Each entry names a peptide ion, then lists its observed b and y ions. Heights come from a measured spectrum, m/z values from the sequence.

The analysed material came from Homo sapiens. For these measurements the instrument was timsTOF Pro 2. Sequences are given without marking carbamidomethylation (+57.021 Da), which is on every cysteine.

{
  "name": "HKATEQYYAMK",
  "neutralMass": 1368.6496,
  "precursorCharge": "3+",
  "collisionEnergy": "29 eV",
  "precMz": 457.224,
  "mz_array": [266.161, 278.153, 284.148, 337.198, 348.177, 349.190, 438.246, 512.254, 567.289, 675.317, 695.347, 858.410],
  "intensity_array": [781, 427, 772, 608, 390, 999, 409, 427, 363, 418, 345, 354],
  "ann": ["b2", "y2", "b5 2+", "b3", "b6 2+", "y3", "b4", "y4", "b5", "y5", "b6", "b7"]
}

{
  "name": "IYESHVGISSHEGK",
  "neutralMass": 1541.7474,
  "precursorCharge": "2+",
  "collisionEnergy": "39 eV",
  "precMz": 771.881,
  "mz_array": [204.134, 333.177, 406.197, 557.268, 630.288, 644.300, 729.357, 757.384, 786.378, 814.405, 899.462, 913.474, 1050.533, 1137.565, 1210.585, 1339.628],
  "intensity_array": [917, 426, 360, 459, 999, 508, 688, 639, 982, 720, 164, 802, 229, 426, 442, 164],
  "ann": ["y2", "y3", "b3", "y5", "b5", "y6", "b6", "y7", "b7", "y8", "b8", "y9", "y10", "y11", "b11", "b12"]
}

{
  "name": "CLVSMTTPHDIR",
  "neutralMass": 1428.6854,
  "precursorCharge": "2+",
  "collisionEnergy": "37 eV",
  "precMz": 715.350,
  "mz_array": [274.122, 288.203, 373.190, 460.222, 637.342, 692.311, 738.389, 839.437, 970.477, 1057.510, 1156.578],
  "intensity_array": [545, 166, 318, 318, 182, 999, 560, 818, 515, 394, 409],
  "ann": ["b2", "y2", "b3", "b4", "y5", "b6", "y6", "y7", "y8", "y9", "y10"]
}

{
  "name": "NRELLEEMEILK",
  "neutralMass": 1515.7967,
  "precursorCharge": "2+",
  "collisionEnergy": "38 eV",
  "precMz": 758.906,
  "mz_array": [260.197, 271.151, 373.281, 502.324, 626.362, 633.364, 755.405, 762.407, 884.447, 891.449, 1015.488, 1144.530, 1257.614, 1370.698],
  "intensity_array": [985, 157, 414, 371, 628, 999, 157, 699, 699, 471, 314, 485, 899, 599],
  "ann": ["y2", "b2", "y3", "y4", "b5", "y5", "b6", "y6", "b7", "y7", "b8", "b9", "b10", "b11"]
}

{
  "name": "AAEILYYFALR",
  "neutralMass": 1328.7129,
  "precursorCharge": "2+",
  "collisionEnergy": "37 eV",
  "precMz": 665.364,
  "mz_array": [272.124, 359.240, 385.208, 498.292, 506.309, 669.372, 832.435, 945.519, 1058.603, 1187.646],
  "intensity_array": [999, 364, 535, 171, 578, 535, 806, 699, 314, 221],
  "ann": ["b3", "y3", "b4", "b5", "y4", "y5", "y6", "y7", "y8", "y9"]
}

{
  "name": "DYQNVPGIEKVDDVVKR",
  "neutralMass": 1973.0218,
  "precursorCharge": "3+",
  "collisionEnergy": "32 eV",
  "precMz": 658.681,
  "mz_array": [279.098, 407.156, 479.788, 501.351, 521.199, 544.309, 600.851, 616.378, 620.267, 629.362, 677.888, 717.320, 727.422, 731.405, 784.444, 830.473, 848.473, 958.568, 1087.611, 1354.769],
  "intensity_array": [84, 140, 387, 432, 365, 443, 253, 56, 73, 270, 999, 404, 286, 73, 230, 298, 556, 56, 62, 135],
  "ann": ["b2", "b3", "y8 2+", "y4", "b4", "y9 2+", "y10 2+", "y5", "b5", "y11 2+", "y12 2+", "b6", "y13 2+", "y6", "y14 2+", "y7", "y15 2+", "y8", "y9", "y12"]
}

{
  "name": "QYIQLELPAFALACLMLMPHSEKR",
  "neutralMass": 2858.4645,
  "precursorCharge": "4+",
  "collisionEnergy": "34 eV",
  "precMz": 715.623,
  "mz_array": [292.129, 303.214, 432.257, 519.289, 533.272, 621.328, 646.356, 656.347, 701.344, 736.862, 753.400, 775.398, 884.441, 888.483, 937.976, 986.502, 997.525, 1056.572, 1203.641, 1241.649],
  "intensity_array": [779, 329, 516, 659, 538, 263, 648, 626, 110, 340, 362, 296, 406, 121, 999, 790, 263, 296, 110, 143],
  "ann": ["b2", "y2", "y3", "y4", "b4", "y10 2+", "b5", "y5", "y11 2+", "y12 2+", "y6", "b6", "y7", "b7", "y16 2+", "y17 2+", "y8", "b9", "b10", "y10"]
}

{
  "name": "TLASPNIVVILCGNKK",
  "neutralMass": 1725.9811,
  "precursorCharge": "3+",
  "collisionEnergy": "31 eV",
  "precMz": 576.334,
  "mz_array": [446.272, 466.273, 515.807, 606.303, 677.897, 697.388, 719.387, 721.413, 756.932, 832.471, 931.539, 1030.608, 1143.692],
  "intensity_array": [230, 346, 999, 106, 106, 250, 211, 106, 384, 547, 538, 739, 125],
  "ann": ["y4", "y8 2+", "y9 2+", "y5", "y12 2+", "b7", "y6", "y13 2+", "y14 2+", "y7", "y8", "y9", "y10"]
}

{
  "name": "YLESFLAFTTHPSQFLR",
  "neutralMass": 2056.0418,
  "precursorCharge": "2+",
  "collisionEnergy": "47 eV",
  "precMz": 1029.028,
  "mz_array": [277.155, 406.197, 435.271, 493.229, 640.298, 650.362, 747.415, 753.382, 824.419, 884.474, 971.487, 985.521, 1086.569, 1233.637, 1304.675, 1310.642, 1417.759],
  "intensity_array": [999, 432, 455, 75, 365, 194, 872, 358, 157, 365, 313, 157, 358, 604, 350, 89, 186],
  "ann": ["b2", "b3", "y3", "b4", "b5", "y5", "y6", "b6", "b7", "y7", "b8", "y8", "y9", "y10", "y11", "b11", "y12"]
}

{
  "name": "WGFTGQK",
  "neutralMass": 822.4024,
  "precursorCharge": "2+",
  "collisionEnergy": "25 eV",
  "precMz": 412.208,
  "mz_array": [244.108, 275.171, 332.193, 433.241, 580.309, 637.330],
  "intensity_array": [204, 259, 666, 444, 906, 999],
  "ann": ["b2", "y2", "y3", "y4", "y5", "y6"]
}

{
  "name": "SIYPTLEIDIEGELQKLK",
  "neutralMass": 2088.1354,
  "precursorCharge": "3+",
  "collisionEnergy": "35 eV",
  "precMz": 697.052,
  "mz_array": [201.123, 388.292, 707.893, 758.477, 764.435, 815.499, 863.485, 945.017, 1414.779],
  "intensity_array": [999, 290, 330, 110, 500, 410, 280, 430, 110],
  "ann": ["b2", "y3", "y12 2+", "y6", "y13 2+", "y7", "y15 2+", "y16 2+", "y12"]
}

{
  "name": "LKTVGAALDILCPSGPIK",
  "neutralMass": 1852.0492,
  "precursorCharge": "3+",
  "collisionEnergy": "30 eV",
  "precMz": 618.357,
  "mz_array": [242.186, 260.197, 299.682, 343.234, 414.271, 436.239, 442.302, 501.303, 550.294, 570.361, 598.356, 641.398, 754.482, 758.387, 869.509, 870.490, 871.471, 982.593, 1095.677],
  "intensity_array": [303, 277, 98, 428, 366, 134, 98, 223, 187, 321, 999, 437, 89, 696, 89, 89, 562, 89, 196],
  "ann": ["b2", "y2", "y6 2+", "b3", "y4", "y8 2+", "b4", "y5", "y10 2+", "b6", "y6", "b7", "b8", "y7", "b9", "y17 2+", "y8", "b10", "b11"]
}